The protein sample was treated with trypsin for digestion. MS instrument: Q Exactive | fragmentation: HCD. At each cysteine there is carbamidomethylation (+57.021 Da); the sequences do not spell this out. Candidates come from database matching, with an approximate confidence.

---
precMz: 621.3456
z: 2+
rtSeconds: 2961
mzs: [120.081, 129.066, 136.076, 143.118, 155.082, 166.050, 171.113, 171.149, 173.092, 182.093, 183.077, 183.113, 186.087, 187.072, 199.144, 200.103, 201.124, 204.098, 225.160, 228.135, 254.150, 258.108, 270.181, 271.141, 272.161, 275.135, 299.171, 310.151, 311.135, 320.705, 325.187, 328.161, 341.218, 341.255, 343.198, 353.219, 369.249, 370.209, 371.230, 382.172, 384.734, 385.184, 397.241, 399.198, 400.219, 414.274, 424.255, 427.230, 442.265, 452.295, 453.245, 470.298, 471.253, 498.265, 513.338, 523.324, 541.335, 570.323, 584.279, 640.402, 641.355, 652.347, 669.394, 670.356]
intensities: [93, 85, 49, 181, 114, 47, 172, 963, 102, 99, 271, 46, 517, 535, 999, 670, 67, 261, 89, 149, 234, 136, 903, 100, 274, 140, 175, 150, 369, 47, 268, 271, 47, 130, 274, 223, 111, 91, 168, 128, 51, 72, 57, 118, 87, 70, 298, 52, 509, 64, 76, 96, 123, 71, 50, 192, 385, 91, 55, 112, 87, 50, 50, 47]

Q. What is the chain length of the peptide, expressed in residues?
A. Its length is 13 residues.

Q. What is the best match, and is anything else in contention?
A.
#1 VVAVTAVQAQAQG: 99%

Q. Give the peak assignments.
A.
171.15 → a2
186.09 → y2-H2O
187.07 → y2-NH3
199.14 → b2
204.10 → y2
254.15 → AVT-H2O internal
258.11 → y3-NH3
270.18 → b3
271.14 → AQA internal
272.16 → AVT internal
275.14 → y3
299.17 → AVQ internal
328.16 → QAQ internal
341.26 → a4
343.20 → AVTA internal
369.25 → b4
370.21 → AVQA internal
371.23 → VAVT internal
385.18 → y4-H2O
399.20 → QAQA internal
400.22 → TAVQ internal
427.23 → VQAQ internal
470.30 → b5
513.34 → a6
523.32 → b6-H2O
541.34 → b6
640.40 → b7

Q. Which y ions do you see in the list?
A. y2 and y3.